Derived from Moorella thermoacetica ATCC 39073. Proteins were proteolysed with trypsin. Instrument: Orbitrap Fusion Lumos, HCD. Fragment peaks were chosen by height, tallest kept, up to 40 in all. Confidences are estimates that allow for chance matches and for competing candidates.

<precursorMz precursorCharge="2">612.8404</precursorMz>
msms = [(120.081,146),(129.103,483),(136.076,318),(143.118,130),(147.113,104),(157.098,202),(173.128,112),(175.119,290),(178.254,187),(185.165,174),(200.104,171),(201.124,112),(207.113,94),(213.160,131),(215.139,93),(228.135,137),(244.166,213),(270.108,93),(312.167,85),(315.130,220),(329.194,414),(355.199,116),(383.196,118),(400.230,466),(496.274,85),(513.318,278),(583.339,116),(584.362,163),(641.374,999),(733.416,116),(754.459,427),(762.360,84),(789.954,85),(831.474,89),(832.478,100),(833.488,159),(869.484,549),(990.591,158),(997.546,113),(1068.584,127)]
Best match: GVAQDLGAIAPGR
How sure: almost certain, 99%
Modifications: none
Molecular formula: C52H89N17O17
Precursor error: +3.3 ppm
Termini: one end was not made by the enzyme
Order taken from the database: G1-V2, G7-A8, P11-G12
Fragment ions: a2 at 129.103, b2 at 157.098, y1 at 175.119, int(AQ) at 200.104, b3 at 228.135, y3-NH3 at 312.167, int(AQD) at 315.130, y3 at 329.194, y4 at 400.230, y5 at 513.318, y7 at 641.374, y8 at 754.459, y9 at 869.484, y10 at 997.546, y11 at 1068.584